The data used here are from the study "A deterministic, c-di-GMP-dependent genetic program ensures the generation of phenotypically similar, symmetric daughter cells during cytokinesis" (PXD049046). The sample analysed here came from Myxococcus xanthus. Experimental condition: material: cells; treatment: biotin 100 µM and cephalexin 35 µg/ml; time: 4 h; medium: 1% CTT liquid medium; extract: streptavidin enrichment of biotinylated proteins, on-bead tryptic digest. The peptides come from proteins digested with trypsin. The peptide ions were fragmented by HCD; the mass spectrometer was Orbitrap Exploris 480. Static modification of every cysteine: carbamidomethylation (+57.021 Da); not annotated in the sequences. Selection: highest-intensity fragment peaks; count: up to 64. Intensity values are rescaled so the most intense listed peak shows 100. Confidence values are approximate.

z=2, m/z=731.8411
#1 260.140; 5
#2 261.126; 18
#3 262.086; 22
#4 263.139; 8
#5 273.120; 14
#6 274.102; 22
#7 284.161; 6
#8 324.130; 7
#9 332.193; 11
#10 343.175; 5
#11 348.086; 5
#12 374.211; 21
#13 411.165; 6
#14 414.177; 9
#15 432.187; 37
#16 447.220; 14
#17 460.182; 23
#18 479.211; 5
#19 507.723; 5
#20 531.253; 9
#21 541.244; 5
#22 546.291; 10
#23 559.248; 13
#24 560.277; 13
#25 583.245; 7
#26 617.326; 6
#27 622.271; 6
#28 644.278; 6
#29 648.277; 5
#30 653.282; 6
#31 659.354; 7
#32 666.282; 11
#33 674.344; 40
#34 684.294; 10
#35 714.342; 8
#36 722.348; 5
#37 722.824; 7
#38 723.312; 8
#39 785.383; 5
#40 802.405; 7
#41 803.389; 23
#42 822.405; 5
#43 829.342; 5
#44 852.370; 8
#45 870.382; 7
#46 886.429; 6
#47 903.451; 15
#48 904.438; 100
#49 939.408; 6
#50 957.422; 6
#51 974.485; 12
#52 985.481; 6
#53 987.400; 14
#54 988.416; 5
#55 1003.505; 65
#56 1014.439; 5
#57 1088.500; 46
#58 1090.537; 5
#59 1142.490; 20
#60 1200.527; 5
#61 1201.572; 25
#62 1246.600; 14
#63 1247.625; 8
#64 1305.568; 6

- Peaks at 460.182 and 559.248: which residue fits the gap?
  Spacing 99.066 -> valine (V), residue mass 99.068.

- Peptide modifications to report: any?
  No, none to report.

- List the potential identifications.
  SEGWVTEGAVDNAK
Reliability: almost certain
Lower-ranked matches: none found

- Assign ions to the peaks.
    274.10 b3
  332.19 y3
  343.18 internal GWV
  432.19 a4
  447.22 y4
  460.18 b4
  531.25 a5
  541.24 b5-H2O
  546.29 y5
  559.25 b5
  617.33 y6
  674.34 y7
  785.38 y8-H2O
  803.39 y8
  886.43 y9-H2O
  904.44 y9
  1003.51 y10
  1246.60 y12

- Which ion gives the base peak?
  m/z 904.438, ion y9, the last 9 residues (TEGAVDNAK), charge 1+.

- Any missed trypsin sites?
  No site was missed.

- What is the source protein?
  SCP-2 sterol transfer family protein (BHS09_14285, A0A4Y6B1F3), residues 48 to 61.